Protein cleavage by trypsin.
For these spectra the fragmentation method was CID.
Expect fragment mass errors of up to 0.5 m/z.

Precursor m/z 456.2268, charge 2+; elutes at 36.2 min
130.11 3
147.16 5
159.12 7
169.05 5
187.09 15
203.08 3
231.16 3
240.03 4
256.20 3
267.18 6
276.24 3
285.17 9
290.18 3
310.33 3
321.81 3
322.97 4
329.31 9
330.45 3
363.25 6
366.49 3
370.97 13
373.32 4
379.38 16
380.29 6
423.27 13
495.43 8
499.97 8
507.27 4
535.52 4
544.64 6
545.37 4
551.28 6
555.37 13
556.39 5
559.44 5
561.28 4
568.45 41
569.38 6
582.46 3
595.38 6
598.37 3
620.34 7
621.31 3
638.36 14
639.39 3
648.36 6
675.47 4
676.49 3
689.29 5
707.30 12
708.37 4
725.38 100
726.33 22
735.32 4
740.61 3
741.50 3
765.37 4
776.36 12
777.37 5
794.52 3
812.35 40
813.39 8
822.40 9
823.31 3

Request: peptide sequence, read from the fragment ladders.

Precursor m/z = 456.2268, charge = 2+, neutral mass = 910.439 Da.

y series (read from the C-terminus; start 19.018, water plus a proton):
y1 147.16: +128.14 = K/Q
y3 423.27: +276.11 = tentatively E + F, or E + M(+15.99), or L/I + Y, order unknown
y4 551.28: +128.01 = K/Q
y5 638.36: +87.08 = S
y6 725.38: +87.02 = S
y7 812.35: +86.97 = S
MH+ exceeds the last y ion by 99.10, corresponding to V

In the b series, reading runs from the N-terminus and begins at a proton (1.007):
b 187.09: +186.08 = tentatively W, or A + D, or E + G, or S + V, order unknown
b 765.37: +578.28 = an unread stretch
From the last b ion to the whole peptide (MH+ - H2O): 128.07 = K/Q

What the steps support is VSSS(K/Q)(276.11 Da)(K/Q); they leave the rest open.

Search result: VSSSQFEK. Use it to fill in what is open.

276.11 Da is FE, whose residues add up to 276.111.
Peptide mass: 910.440 Da (calculated).

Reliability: firm
Interpreted peaks:
725.38,y6
812.35,y7
726.33,y6 iso1
187.09,b2
638.36,y5
423.27,y3
707.30,y6-H2O
813.39,y7 iso1
159.12,a2
620.34,y5-H2O
551.28,y4
147.16,y1
169.05,b2-H2O
765.37,b7
256.20,b3-H2O
639.39,y5 iso1
130.11,y1-NH3